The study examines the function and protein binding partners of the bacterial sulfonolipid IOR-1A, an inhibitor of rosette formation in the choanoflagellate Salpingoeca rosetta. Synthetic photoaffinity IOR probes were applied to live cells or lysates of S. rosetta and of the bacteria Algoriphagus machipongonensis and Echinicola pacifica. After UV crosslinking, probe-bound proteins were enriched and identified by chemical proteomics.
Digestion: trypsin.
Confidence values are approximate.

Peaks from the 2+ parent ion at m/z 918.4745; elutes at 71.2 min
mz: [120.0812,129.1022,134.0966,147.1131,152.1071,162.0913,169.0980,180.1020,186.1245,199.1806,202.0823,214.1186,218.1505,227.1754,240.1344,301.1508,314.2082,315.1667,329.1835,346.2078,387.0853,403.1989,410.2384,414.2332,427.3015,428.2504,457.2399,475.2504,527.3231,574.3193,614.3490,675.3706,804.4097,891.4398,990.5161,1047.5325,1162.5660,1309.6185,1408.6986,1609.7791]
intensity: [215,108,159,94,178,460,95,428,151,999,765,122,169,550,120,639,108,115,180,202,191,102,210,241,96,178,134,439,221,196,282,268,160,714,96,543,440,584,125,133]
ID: LISNVFDGVSETVQ[Deamidated]QAK (0.98)
Modifications: deamidation on Q14; Theoretical neutral mass: 1834.9313 Da; Precursor error: +1.7 ppm; Explained intensity: 81%; Backbone bonds with an ion: 15 of 16; Observed mass: 1834.934 Da; Order not fixed by the main ion series: none
Ion assignments: 120.08 (Imm-F), 129.10 (y1-H2O+), 147.11 (y1+), 186.12 (internal NV-CO), 199.18 (a2+), 202.08 (internal SN), 214.12 (internal NV), 218.15 (y2+), 227.18 (b2+), 301.15 (internal SNV), 314.21 (b3+), 315.17 (internal ISN), 329.18 (y3-NH3+), 346.21 (y3+), 410.24 (b4-H2O+), 414.23 (internal ISNV), 428.25 (b4+), 457.24 (y4-H2O+), 475.25 (y4+), 527.32 (b5+), 574.32 (y5+), 675.37 (y6+), 804.41 (y7+), 891.44 (y8+), 990.52 (y9+), 1047.53 (y10+), 1162.57 (y11+), 1309.62 (y12+), 1408.70 (y13+), 1609.78 (y15+)